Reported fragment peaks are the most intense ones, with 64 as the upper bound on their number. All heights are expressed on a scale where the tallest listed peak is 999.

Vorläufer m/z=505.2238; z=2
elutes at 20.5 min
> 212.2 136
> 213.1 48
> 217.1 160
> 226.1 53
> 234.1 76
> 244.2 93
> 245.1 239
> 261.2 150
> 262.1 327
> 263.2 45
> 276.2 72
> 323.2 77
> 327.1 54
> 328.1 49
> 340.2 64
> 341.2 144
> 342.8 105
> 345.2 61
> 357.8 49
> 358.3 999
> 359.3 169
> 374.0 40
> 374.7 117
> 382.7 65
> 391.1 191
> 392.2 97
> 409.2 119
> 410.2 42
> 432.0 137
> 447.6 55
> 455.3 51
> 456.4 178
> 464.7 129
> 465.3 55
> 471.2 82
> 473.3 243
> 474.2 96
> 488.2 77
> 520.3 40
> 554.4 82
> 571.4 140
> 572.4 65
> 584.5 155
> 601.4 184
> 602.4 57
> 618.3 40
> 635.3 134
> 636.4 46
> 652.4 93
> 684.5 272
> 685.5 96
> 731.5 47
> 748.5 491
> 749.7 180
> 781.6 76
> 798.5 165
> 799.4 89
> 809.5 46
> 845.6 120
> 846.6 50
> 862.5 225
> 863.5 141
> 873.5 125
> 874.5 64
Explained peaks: y2 (261.2); y3 (358.3); y4 (473.3); y5 (601.4); y6 (748.5); y7 (862.5); y7^2 (432.0); b2 (262.1); b3 (409.2); b5 (652.4); y3-NH3 (341.2); y4-H2O (455.3); y4-NH3 (456.4); y5-NH3 (584.5); b2-H2O (244.2); b2-NH3 (245.1); b4-NH3 (520.3); b5-NH3 (635.3); b7-H2O or y7-NH3 (845.6); y3 M+1 (359.3); b3 M+1 (410.2); y4 M+1 (474.2); y5 M+1 (602.4); b5-NH3 M+1 (636.4); y6 M+1 (749.7)
Leading candidate: FNM[+15.9949]QDPNK [confident]
Mods: oxidation on M3
Chemical formula: C42H64N12O15S
Calculated monoisotopic mass: 1008.4335 Da
Share of listed intensity explained: 58%
Backbone bonds with an ion: 6 of 7
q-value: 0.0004
Order not fixed by the main ion series: N7-K8

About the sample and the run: organism=Arabidopsis thaliana. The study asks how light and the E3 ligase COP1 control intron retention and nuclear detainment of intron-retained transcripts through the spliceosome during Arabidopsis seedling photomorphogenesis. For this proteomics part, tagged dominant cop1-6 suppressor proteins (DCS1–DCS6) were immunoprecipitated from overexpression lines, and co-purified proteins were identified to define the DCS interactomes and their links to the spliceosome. Sample details: genotype: DCS4 overexpression (Flag tag); treatment: immunoprecipitation bait DCS4 (Flag tag). Proteins were proteolysed with trypsin. The measurements used Orbitrap Fusion as the mass spectrometer and HCD for fragmentation. Fragments were measured at unit resolution, so match them within 0.5 m/z.